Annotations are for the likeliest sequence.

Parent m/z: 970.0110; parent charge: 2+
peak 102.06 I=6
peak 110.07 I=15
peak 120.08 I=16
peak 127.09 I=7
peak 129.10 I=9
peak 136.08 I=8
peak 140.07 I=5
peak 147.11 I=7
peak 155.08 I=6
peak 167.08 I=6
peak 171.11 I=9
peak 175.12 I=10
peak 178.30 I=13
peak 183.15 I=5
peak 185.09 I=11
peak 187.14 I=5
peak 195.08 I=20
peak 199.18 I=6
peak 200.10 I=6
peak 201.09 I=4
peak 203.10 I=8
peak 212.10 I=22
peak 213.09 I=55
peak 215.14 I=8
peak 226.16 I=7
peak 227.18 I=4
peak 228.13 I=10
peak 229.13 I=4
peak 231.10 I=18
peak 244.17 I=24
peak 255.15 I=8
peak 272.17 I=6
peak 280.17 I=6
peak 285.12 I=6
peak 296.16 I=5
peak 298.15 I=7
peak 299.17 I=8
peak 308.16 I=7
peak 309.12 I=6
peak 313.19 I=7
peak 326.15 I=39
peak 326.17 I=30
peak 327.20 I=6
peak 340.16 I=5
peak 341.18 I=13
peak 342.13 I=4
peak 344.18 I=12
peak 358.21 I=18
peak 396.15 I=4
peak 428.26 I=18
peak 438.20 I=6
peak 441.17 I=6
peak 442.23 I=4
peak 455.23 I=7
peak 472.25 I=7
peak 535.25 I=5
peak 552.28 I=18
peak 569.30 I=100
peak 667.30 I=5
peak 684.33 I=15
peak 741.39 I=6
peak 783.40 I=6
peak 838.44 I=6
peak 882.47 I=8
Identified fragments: 147.11 = y1 +K | 244.17 = y2 +P | 358.21 = y3 +N | 472.25 = y4 +N | 569.30 = y5 +P | 684.33 = y6 +D | 783.40 = y7 +V | 882.47 = y8 +V | 231.10 = b2 +ET | 344.18 = b3 +L | 129.10 = y1-18 | 226.16 = y2-18 | 341.18 = y3-17 | 455.23 = y4-17 | 552.28 = y5-17 | 667.30 = y6-17 | 213.09 = b2-18 | 326.17 = b3-18 | 102.06 = a1 | 203.10 = a2 | 171.11 = int LG | 187.14 = int TL-28 | 199.18 = int LL-28 | 200.10 = int AAG | 212.10 = int PN | 215.14 = int TL | 227.18 = int LL | 228.13 = int GAV | 299.17 = int AGAV | 326.15 = int PNN | 327.20 = int GAVV | 441.17 = int DPNN
Shortlist:
#1 ETLLGSSAAGAVVVDPNNPK: 0.99
Calculated monoisotopic mass: 1938.0058 Da; Precursor mass error: +0.8 ppm; Measured neutral mass: 1938.007 Da

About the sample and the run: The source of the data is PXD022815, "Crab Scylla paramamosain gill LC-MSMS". Source organism: Scylla paramamosain. Proteolysis: trypsin. Mass spectrometer Orbitrap Fusion Lumos, fragmentation HCD.